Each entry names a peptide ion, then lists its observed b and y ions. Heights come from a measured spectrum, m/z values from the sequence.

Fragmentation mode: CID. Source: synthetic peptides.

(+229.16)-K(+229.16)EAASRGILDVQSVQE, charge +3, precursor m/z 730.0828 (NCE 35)
276.119	43	y2
358.739	43	b2(2+)
429.776	43	b4(2+)
462.219	14	y4
551.343	29	b6(2+)
579.853	14	b7(2+)
587.428	43	b1
590.278	43	y5
622.336	57	y11(2+)
636.395	71	b8(2+)
665.852	43	y12(2+)
689.346	43	y6
692.937	228	b9(2+)
701.370	43	y13(2+)
716.471	29	b2
750.451	556	b10(2+)
799.985	271	b11(2+)
801.410	29	y15(2+)
864.014	613	b12(2+)
907.530	471	b13(2+)
957.065	999	b14(2+)
1021.094	143	b15(2+)
1030.542	29	y9
1087.563	57	y10

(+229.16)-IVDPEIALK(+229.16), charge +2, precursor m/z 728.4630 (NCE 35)
343.254	100	b1
376.276	80	y1
442.323	60	b2
489.360	50	y2
557.350	879	b3
560.397	60	y3
673.481	60	y4
783.445	40	b5
896.529	40	b6
899.576	999	y6
967.566	40	b7
1014.603	90	y7
1080.650	50	b8
1113.672	120	y8

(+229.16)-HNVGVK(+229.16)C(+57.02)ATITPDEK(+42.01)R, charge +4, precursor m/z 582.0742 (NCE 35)
241.140	20	b2(2+)
290.674	70	b3(2+)
319.185	40	b4(2+)
343.677	509	y5(2+)
345.224	50	y2
365.234	80	b6(3+)
367.229	20	b1
368.719	50	b5(2+)
394.201	260	y6(2+)
418.578	140	b7(3+)
442.257	280	b8(3+)
450.743	30	y7(2+)
474.267	60	y3
475.939	480	b9(3+)
481.272	30	b2
501.267	40	y8(2+)
513.634	90	b10(3+)
530.622	20	y11(3+)
536.785	20	y9(2+)
547.348	939	b6(2+)
563.645	20	y12(3+)
589.294	60	y4
618.010	130	b13(3+)
627.363	30	b7(2+)
637.362	20	b4
653.689	10	y15(3+)
661.024	30	b14(3+)
662.882	130	b8(2+)
686.347	999	y5
713.405	170	b9(2+)
717.726	40	b15(3+)
736.430	10	b5
769.948	310	b10(2+)
787.394	360	y6
795.430	40	y11(2+)
820.471	400	b11(2+)
873.474	140	y13(2+)
900.479	90	y7
926.511	10	b13(2+)
1001.526	60	y8

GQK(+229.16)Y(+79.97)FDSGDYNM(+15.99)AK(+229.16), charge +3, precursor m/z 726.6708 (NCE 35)
272.176	40	b3(2+)
297.678	50	y3(2+)
354.699	80	y4(2+)
376.276	799	y1
393.691	40	b4(2+)
436.231	120	y5(2+)
447.313	869	y2
467.225	110	b5(2+)
493.744	60	y6(2+)
522.255	110	y7(2+)
524.739	150	b6(2+)
543.345	100	b3
565.771	230	y8(2+)
568.255	160	b7(2+)
594.348	529	y3
596.766	160	b8(2+)
623.285	90	y9(2+)
654.279	639	b9(2+)
696.819	370	y10(2+)
708.391	999	y4
735.811	170	b10(2+)
786.375	70	b4
792.832	220	b11(2+)
818.334	50	y11(2+)
866.350	480	b12(2+)
871.455	250	y5
901.868	360	b13(2+)
933.443	160	b5
986.481	90	y6
996.963	30	y12(2+)
1043.503	80	y7
1048.470	210	b6
1130.535	80	y8
1135.502	60	b7
1192.524	60	b8
1245.562	40	y9
1307.551	110	b9
1470.614	60	b10
1584.657	20	b11

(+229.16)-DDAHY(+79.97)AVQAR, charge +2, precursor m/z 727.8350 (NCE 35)
246.156	60	y2
345.197	330	b1
374.215	90	y3
456.179	80	b5(2+)
460.224	999	b2
462.708	50	y7(2+)
473.283	60	y4
491.697	170	b6(2+)
498.227	10	y8(2+)
531.261	140	b3
541.231	70	b7(2+)
544.320	110	y5
555.740	60	y9(2+)
605.261	140	b8(2+)
640.779	120	b9(2+)
668.320	140	b4
787.350	140	y6
911.350	60	b5
924.409	170	y7
982.387	70	b6
995.446	879	y8
1081.455	120	b7
1110.473	330	y9
1209.514	90	b8
1280.551	90	b9